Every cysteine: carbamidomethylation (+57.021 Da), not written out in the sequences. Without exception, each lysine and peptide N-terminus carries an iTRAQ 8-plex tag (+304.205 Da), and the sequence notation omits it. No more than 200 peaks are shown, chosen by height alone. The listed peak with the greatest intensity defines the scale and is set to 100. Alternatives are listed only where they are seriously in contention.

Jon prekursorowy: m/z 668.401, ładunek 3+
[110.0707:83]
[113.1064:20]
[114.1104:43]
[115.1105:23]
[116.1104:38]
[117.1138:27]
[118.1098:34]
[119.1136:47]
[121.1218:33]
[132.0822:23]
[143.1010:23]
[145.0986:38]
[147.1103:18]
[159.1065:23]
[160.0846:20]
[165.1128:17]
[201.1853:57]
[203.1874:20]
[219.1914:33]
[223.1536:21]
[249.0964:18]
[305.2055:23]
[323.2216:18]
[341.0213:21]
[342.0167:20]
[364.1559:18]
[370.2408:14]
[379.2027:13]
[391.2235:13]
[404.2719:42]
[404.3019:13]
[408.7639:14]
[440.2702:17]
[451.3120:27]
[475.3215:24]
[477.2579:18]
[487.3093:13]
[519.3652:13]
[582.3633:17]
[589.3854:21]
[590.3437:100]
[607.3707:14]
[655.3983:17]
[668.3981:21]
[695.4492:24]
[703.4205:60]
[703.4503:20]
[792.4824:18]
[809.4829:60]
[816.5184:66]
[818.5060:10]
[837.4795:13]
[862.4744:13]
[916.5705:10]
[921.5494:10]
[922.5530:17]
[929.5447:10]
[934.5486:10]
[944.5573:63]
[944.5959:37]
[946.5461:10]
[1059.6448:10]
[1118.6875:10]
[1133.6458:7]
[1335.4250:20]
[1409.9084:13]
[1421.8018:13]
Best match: VADLLQHINLMK (almost certain)
Molecular formula: C76[13C]14H155N23[15N]2O23S
Share of listed intensity explained: 50%
Bond coverage: 10 of 11
Protein match: Receptor-type tyrosine-protein phosphatase kappa (Ptprk, P35822)
Position in protein: 881-892
Precursor neutral mass: 2002.181 Da
Identified fragments: 451.3120 y1, 582.3633 y2, 695.4492 y3, 809.4829 y4, 922.5530 y5, 1059.6448 y6, 475.3215 b2, 590.3437 b3, 703.4205 b4, 816.5184 b5, 944.5573 b6, 916.5705 a6, 668.3981 prec^3, 110.0707 imm H, 113.1064 reporter, 114.1104 reporter, 115.1105 reporter, 116.1104 reporter, 117.1138 reporter, 118.1098 reporter, 119.1136 reporter, 121.1218 reporter

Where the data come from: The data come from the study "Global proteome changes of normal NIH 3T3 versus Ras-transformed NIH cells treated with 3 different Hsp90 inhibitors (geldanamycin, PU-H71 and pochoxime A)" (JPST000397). The origin of the sample is Mus musculus. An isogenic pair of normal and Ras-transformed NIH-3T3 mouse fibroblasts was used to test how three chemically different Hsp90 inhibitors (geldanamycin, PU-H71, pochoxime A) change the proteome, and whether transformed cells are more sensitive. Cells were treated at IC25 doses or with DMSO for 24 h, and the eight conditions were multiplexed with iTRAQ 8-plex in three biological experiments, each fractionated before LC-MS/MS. Experimental condition: material: cultured fibroblast cells; time: 24 h treatment; medium: DMEM with 10% fetal bovine serum; mixed in run: normal NIH-3T3 and Ras-transformed NIH-3T3 cells treated with vehicle (DMSO), geldanamycin, PU-H71 or pochoxime A. The digestion used trypsin. Instrument of acquisition: TripleTOF 5600.